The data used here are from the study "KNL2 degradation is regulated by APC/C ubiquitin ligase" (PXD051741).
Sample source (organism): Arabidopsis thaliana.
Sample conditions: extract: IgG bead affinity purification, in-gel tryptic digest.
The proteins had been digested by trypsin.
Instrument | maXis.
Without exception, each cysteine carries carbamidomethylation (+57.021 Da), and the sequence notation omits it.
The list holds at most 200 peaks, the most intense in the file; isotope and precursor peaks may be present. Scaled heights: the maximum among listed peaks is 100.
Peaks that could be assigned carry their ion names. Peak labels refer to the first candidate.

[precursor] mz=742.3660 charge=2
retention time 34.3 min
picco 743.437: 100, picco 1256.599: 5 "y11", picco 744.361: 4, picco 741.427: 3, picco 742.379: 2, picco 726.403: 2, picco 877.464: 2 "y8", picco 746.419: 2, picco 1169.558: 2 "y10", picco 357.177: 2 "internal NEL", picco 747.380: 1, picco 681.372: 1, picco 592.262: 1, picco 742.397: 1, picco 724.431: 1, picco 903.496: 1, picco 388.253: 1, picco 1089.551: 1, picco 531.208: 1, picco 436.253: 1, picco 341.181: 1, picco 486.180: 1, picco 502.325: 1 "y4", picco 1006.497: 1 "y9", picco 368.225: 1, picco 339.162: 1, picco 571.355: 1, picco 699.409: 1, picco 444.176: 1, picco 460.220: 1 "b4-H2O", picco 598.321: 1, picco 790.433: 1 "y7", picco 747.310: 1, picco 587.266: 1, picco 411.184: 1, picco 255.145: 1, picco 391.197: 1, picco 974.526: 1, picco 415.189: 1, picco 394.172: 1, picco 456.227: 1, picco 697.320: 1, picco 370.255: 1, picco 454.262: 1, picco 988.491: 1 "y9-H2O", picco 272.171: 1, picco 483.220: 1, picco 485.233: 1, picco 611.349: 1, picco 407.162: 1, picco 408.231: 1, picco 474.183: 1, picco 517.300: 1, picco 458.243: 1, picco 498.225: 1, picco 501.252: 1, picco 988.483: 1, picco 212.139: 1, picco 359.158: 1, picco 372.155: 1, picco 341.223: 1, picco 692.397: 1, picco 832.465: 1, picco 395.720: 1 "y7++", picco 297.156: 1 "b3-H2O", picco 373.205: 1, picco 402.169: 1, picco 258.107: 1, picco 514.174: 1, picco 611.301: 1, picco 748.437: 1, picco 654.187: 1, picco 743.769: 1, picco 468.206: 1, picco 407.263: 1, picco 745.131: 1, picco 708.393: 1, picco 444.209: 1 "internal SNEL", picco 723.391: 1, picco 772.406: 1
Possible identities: {"NISYESSSNELIK": 0.99}
Modifications: none | Calculated mass: 1482.7202 Da | Precursor mass error: -1.9 ppm | Share of listed intensity explained: 9% | Cleavages seen: 6 of 12 | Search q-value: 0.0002 | Stretches of unproven order: N1-I2, S7-N9, E10-K13